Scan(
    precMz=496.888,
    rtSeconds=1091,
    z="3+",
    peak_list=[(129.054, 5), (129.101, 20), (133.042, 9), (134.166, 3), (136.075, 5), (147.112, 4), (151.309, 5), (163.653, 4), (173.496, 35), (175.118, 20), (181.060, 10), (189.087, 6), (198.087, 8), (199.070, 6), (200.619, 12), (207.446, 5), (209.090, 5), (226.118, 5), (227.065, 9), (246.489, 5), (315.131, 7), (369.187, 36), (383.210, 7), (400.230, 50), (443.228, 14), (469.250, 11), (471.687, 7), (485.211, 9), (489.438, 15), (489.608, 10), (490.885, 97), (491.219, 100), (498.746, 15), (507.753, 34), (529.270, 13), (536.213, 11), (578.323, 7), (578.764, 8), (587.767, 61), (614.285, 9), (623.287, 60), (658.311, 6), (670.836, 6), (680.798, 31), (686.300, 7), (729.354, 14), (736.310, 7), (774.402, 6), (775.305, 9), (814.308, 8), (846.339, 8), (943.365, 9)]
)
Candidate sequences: {"QDAC[Carbamidomethyl]ERAEEPQR": "99%"}
Modifications: carbamidomethylation on C4
Chemical formula: C57H93N21O24S
Calculated monoisotopic mass: 1487.6423 Da
Matched intensity: 71%
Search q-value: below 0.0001
Protein: Plexin-A1 (Plxna1, P70206)
Assigned peaks: imm C(cam) at 133.042 | y1 at 175.118 | y3²⁺ at 200.619 | int PQ at 226.118 | b2-NH3 at 227.065 | b3 at 315.131 | y3-NH3 at 383.210 | y3 at 400.230 | y7²⁺ at 443.228 | b8-H2O²⁺ at 471.687 | precursor-H2O³⁺ at 490.885 | precursor-NH3³⁺ at 491.219 | y8-H2O²⁺ at 498.746 | y8²⁺ at 507.753 | y4 at 529.270 | b9-H2O²⁺ at 536.213 | y9-H2O²⁺ at 578.764 | y9²⁺ at 587.767 | y10-H2O²⁺ at 614.285 | y10²⁺ at 623.287 | y5 at 658.311 | y11²⁺ at 680.798 | y6 at 729.354 | b7-NH3 at 814.308 | b8-NH3 at 943.365

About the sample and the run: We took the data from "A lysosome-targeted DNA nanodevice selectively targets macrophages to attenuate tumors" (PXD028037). The sample was sourced from Mus musculus. Peptides were produced with trypsin as the protease. Peptides were fragmented with HCD and the spectra were recorded on Orbitrap Fusion Lumos.